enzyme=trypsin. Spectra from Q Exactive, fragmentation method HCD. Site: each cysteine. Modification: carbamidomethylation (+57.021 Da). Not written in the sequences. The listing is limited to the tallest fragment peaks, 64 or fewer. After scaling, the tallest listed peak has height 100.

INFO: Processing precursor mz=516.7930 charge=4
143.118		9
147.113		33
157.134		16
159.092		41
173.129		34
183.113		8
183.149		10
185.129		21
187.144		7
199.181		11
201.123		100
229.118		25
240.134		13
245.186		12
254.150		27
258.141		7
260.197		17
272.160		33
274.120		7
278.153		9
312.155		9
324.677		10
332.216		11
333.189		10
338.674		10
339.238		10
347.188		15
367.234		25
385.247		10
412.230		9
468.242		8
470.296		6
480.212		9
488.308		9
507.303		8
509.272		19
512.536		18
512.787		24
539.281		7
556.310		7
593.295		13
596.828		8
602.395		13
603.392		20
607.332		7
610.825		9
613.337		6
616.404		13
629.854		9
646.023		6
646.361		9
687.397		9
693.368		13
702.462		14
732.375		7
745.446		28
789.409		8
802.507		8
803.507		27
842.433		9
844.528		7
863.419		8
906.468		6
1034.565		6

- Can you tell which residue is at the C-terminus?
  Lysine, written K.

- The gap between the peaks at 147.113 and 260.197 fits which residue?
  With a residue mass of 113.084, leucine or isoleucine (L/I) matches the gap of 113.084.

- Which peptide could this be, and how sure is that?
  KVEQAHIIDWVEKEVIK [confident]

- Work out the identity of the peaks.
  147.113 -> y1, 260.197 -> y2, 488.308 -> y4, 616.404 -> y5, 745.446 -> y6, 629.854 -> y10^2, 646.023 -> y16^3, 556.310 -> b5, 693.368 -> b6, 347.188 -> b6^2, 1034.565 -> b9, 610.825 -> b10^2, 470.296 -> y4-H2O, 468.242 -> b4-NH3, 539.281 -> b5-NH3, 338.674 -> b6-NH3^2, 509.272 -> b9-NH3^2, 512.536 -> parent-NH3^4, 159.092 -> imm(W), 512.787 -> parent-NH3^4 M+1, 646.361 -> y16^3 M+1

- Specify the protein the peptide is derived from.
  ATP synthase subunit b (NEMVEDRAFT_v1g203782, A7RXX3), residues 201 to 217.

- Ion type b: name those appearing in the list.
  b5, b6, b9 and b10.

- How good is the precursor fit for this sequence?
  By calculation the m/z is 516.7927, which means an error of +0.7 ppm.